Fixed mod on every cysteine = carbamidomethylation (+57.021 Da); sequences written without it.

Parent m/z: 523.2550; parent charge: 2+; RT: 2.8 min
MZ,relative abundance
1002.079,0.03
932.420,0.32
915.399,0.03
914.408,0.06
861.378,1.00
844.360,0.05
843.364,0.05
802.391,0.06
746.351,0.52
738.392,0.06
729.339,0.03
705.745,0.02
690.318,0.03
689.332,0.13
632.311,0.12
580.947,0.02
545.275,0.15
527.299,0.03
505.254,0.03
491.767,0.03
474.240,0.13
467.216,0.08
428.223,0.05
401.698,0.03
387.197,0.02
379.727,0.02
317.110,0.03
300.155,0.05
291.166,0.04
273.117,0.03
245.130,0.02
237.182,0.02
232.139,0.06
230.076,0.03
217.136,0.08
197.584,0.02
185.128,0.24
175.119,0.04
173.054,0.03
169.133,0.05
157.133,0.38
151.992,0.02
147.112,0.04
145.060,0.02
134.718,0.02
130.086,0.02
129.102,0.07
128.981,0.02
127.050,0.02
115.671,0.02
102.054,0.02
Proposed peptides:
- LADGGSANQGR (99%)
Modifications: none
Elemental formula: C40H68N16O17
Theoretical neutral mass: 1044.4948 Da
Mass error: +0.6 ppm
Matched intensity: 78%
Fragment assignments: 175.119 is y1 +R, 232.139 is y2 +G, 474.240 is y4 +NQ, 545.275 is y5 +A, 632.311 is y6 +S, 689.332 is y7 +G, 746.351 is y8 +G, 861.378 is y9 +D, 932.420 is y10 +A, 185.128 is b2 +LA, 300.155 is b3 +D, 843.364 is y9-H2O, 844.360 is y9-NH3, 914.408 is y10-H2O, 915.399 is y10-NH3, 157.133 is a2, 127.050 is int. GS-H2O, 145.060 is int. GS, 173.054 is int. DG, 230.076 is int. DGG, 273.117 is int. SAN, 317.110 is int. DGGS

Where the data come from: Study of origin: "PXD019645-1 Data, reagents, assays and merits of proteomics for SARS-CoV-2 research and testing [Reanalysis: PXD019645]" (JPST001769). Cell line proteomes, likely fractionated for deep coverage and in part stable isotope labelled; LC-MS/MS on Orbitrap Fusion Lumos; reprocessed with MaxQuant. The peptides come from proteins digested with trypsin. Instrument | Orbitrap Fusion Lumos.